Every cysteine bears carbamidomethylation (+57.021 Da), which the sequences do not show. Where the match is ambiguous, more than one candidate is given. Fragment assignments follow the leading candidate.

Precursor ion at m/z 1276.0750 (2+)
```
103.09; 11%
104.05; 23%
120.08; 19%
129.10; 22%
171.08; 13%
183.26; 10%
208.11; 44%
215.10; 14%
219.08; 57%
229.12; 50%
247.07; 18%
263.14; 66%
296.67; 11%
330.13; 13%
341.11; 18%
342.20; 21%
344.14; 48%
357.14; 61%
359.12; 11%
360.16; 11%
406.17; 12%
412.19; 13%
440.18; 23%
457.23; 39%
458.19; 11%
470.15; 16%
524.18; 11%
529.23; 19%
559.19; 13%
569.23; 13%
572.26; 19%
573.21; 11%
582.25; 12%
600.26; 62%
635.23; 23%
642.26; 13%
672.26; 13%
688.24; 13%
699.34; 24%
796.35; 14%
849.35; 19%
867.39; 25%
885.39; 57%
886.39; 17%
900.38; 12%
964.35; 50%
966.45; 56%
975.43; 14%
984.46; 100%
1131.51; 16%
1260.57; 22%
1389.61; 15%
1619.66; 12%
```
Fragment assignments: none made
Match: not identified
Observed mass: 2550.135 Da

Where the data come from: Sample: Homo sapiens. Experimental condition: run type: fraction series; material: kidney cortex biopsy, pooled; fraction: gel slice 09. Protease used: trypsin. For these measurements the instrument was Q Exactive HF.